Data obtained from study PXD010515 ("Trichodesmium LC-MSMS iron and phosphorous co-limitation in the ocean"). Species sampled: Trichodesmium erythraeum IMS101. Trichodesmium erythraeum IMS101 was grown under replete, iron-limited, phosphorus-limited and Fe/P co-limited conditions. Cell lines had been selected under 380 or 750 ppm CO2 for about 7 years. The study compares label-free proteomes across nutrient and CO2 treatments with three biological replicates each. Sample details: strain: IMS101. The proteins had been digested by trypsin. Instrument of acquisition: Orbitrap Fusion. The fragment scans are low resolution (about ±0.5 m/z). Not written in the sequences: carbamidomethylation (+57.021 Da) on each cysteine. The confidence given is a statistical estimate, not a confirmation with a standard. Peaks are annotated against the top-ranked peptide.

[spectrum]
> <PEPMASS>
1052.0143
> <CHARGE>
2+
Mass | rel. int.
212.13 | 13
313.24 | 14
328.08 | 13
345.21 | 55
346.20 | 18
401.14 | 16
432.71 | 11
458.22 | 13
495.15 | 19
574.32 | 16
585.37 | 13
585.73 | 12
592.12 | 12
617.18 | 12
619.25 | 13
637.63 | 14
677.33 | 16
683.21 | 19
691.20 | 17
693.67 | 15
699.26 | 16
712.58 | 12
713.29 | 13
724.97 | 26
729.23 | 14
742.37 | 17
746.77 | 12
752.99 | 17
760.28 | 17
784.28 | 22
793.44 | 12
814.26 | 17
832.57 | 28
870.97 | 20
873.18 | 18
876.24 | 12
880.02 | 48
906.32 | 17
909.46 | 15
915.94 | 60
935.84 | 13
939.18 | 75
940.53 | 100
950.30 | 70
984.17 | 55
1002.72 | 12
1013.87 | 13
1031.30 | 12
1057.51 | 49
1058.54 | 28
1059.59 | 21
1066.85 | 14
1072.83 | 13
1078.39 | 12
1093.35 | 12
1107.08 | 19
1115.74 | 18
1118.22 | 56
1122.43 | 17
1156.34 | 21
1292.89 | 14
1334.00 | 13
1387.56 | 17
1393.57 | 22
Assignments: {"345.21": "y3 +PTK", "458.22": "y4 +L", "760.28": "y7 +QSS", "873.18": "y8 +I", "1057.51": "y10 +PS", "313.24": "b3 +TNP", "328.08": "y3-NH3", "742.37": "y7-H2O", "699.26": "b7-H2O", "1058.54": "y10 M+1"}
Ranking: {"TNPTSDTSNQPSIQSSLPTK": "85%"}
Modifications: none
Molecular formula: C86H143N25O36
Calculated monoisotopic mass: 2102.0128 Da
Precursor mass error: +0.6 ppm
Share of listed intensity explained: 17%
Protein's organism: Trichodesmium erythraeum
Neutral mass: 2102.014 Da
Specificity: one end was not made by the enzyme
Order not fixed by the main ion series: T1-P3, T4-Q10, P11-S12, Q14-S16, P18-K20